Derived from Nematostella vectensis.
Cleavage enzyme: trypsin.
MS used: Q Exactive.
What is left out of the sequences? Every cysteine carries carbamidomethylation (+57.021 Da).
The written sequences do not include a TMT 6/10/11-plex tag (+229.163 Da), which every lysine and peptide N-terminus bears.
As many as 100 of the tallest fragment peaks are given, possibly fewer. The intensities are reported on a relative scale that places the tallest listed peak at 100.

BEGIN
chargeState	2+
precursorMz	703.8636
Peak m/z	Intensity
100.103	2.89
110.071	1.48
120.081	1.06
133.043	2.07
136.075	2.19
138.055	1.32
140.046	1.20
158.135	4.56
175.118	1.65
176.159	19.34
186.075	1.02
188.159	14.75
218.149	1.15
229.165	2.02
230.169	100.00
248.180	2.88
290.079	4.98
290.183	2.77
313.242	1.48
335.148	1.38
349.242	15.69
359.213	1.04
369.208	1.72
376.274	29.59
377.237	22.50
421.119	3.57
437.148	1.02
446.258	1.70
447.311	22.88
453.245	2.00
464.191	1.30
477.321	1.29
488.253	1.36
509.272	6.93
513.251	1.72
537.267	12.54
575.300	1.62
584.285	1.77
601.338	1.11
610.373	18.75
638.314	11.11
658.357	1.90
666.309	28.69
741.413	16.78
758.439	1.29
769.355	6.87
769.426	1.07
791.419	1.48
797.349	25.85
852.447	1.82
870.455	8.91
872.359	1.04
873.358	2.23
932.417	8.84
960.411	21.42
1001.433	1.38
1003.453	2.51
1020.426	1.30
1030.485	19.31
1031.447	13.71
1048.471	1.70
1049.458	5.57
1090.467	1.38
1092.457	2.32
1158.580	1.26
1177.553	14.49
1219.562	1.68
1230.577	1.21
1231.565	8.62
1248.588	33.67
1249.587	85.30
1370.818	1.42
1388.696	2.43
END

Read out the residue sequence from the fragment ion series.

Precursor record: m/z 703.8636 | charge 2+ | neutral mass 1405.713 Da.

y fragments, read from the C-terminus, starting with one water and one proton (19.018):
y1 376.274: +357.256 = K(+229.16)
y2 447.311: +71.037 = A
y3 610.373: +163.062 = Y
y4 741.413: +131.040 = M
y5 870.455: +129.042 = E
y6 1030.485: +160.030 = C(+57.02)
Spacing between the final y ion and MH+: 376.23 = F with the terminal +229.16

b-ion series, N-terminus onward, starting at 1.007 (a proton):
b1 377.237: +376.230 = F with the terminal +229.16
b2 537.267: +160.030 = C(+57.02)
b3 666.309: +129.042 = E
b4 797.349: +131.040 = M
b5 960.411: +163.062 = Y
b6 1031.447: +71.036 = A
Whole peptide (MH+, less water) minus the last b ion: 357.26 = K(+229.16)

The matched peptide is FCEMYAK, calculated mass 1405.714 Da.

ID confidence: 99%
Peak labels:
y1+ 376.274
y2+ 447.311
y3+ 610.373
y4+ 741.413
y5+ 870.455
y6+ 1030.485
b1+ 377.237
b2+ 537.267
b3+ 666.309
b4+ 797.349
b5+ 960.411
b6+ 1031.447
y5-H2O+ 852.447
a1+ 349.242
a2+ 509.272
a3+ 638.314
a4+ 769.355
a5+ 932.417
a6+ 1003.453
internal CE 290.079
internal CEM 421.119
Imm-F 120.081
Imm-C(cam) 133.043
Imm-Y 136.075
intact tag 230.169